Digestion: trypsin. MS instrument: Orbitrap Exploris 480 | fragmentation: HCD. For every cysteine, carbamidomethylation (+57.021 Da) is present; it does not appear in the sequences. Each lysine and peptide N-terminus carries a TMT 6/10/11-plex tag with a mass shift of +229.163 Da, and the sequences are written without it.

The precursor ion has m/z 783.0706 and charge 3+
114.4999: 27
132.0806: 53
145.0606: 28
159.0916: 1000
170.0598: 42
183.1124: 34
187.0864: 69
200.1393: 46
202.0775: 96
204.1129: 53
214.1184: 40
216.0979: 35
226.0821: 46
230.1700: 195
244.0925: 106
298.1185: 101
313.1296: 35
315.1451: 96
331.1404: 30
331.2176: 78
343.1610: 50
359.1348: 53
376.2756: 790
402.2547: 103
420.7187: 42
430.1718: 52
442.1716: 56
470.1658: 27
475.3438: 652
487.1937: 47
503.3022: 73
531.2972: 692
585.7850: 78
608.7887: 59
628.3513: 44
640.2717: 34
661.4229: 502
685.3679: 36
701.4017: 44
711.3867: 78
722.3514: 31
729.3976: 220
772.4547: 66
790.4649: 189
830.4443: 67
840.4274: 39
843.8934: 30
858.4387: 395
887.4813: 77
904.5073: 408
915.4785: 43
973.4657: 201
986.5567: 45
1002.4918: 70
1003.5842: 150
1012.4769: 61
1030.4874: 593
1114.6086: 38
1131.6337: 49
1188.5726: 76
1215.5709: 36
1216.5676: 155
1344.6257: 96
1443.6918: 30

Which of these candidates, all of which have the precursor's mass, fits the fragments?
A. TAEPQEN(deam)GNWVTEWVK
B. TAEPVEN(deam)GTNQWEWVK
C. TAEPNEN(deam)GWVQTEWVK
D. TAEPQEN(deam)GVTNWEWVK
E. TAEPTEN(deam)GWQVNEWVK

E fits best. b and y ions matched in the spectrum: 9 for A, 9 for B, 9 for C, 9 for D and 18 for E.

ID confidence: 99%
Fragment annotation: y1 (376.2756) | y2 (475.3438) | y3 (661.4229) | y4 (790.4649) | y5 (904.5073) | y6 (1003.5842) | y7 (1131.6337) | b1 (331.2176) | b2 (402.2547) | b3 (531.2972) | b4 (628.3513) | b5 (729.3976) | b6 (858.4387) | b7 (973.4657) | b8 (1030.4874) | b9 (1216.5676) | b10 (1344.6257) | b11 (1443.6918) | y4-H2O (772.4547) | y5-NH3 (887.4813) | y6-NH3 (986.5567) | y7-NH3 (1114.6086) | b5-H2O (711.3867) | b6-H2O (840.4274) | b8-H2O (1012.4769) | a3 (503.3022) | a5 (701.4017) | a6 (830.4443) | a8 (1002.4918) | a9 (1188.5726) | int VN (214.1184) | int NE-CO (216.0979) | int NE-H2O (226.0821) | int NE (244.0925) | int WQ (315.1451) | int VNE (343.1610) | int N(deam)GW (359.1348) | int NEW (430.1718) | int N(deam)GWQ (487.1937) | imm(W) (159.0916) | cleaved tag (230.1700)